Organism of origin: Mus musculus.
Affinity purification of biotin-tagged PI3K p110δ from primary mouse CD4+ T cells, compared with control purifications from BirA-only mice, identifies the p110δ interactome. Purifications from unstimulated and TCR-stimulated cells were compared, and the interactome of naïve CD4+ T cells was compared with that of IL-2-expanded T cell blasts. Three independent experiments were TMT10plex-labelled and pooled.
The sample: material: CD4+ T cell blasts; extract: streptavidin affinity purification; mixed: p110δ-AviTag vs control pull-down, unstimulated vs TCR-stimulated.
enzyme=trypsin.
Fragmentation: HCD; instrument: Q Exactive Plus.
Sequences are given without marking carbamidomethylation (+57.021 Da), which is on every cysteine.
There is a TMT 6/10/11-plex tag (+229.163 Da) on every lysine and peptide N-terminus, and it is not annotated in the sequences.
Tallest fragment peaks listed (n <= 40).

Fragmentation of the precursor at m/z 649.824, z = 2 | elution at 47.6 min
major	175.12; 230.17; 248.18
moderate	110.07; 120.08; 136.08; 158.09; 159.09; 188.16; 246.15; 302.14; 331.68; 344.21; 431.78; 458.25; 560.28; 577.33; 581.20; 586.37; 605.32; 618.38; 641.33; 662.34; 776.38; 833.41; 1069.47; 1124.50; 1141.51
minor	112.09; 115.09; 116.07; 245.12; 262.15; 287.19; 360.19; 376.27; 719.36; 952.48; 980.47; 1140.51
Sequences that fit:
1. GGGGFGGGGFGSR (prob. 0.99)
Formula: C53[13C]4H84N17[15N]O17
Calculated mass: 1297.6366 Da
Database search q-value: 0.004
Cleavage: one end was not made by the enzyme
Stretches of unproven order: none
Fragment matches:
R-NH3 immonium: 112.09
F immonium: 120.08
y(1)-NH3: 158.09
y(1): 175.12
whole tag: 230.17
y(2)-NH3: 245.12
y(2): 262.15
b(1): 287.19
y(3)-NH3: 302.14
b(2): 344.21
b(4): 458.25
a(5): 577.33
b(5): 605.32
b(6): 662.34
b(7): 719.36
b(8): 776.38
b(9): 833.41
a(10): 952.48
b(10): 980.47